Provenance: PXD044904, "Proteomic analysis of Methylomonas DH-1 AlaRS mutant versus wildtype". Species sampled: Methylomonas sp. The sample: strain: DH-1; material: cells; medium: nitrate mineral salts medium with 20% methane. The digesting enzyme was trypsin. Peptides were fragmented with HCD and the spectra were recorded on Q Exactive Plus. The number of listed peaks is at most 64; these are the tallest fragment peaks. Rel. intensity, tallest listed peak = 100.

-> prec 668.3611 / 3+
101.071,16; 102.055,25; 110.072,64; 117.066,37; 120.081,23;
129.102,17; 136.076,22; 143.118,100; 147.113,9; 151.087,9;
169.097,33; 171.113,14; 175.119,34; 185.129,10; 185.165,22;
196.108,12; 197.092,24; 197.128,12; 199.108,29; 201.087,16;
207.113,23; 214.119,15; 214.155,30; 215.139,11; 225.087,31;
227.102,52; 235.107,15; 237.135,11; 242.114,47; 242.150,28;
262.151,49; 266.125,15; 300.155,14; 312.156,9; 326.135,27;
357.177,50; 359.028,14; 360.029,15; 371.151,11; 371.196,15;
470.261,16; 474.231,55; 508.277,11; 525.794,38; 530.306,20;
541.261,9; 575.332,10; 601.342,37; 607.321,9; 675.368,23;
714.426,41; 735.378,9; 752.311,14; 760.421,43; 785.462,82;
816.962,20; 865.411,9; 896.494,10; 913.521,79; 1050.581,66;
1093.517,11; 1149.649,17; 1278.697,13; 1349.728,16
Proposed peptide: [Carbamidomethyl]-SPEIGIAEVHQALAANGLR (confidence 0.45)
Precursor neutral mass: 2002.061 Da
Peak identities:
internal IG-CO: 143.12
y8: 785.46
y9: 913.52
y10: 1050.58
Imm-H: 110.07
internal PE: 227.10
b2: 242.11
y15^2: 760.42
y7: 714.43
y10^2: 525.79
y6: 601.34
a1: 117.07
y1: 175.12
internal PE-CO: 199.11
internal GIA: 242.15
Imm-E: 102.06
y13^2: 675.37
y16^2: 816.96
y5: 530.31
y11: 1149.65
internal AE: 201.09
Imm-Q: 101.07
y13: 1349.73
a2: 214.12
internal HQ: 266.13
internal IG: 171.11
internal EIG: 300.16
y12: 1278.70
internal VH: 237.14
y9-NH3: 896.49
internal IA: 185.13
y11^2: 575.33
b5: 541.26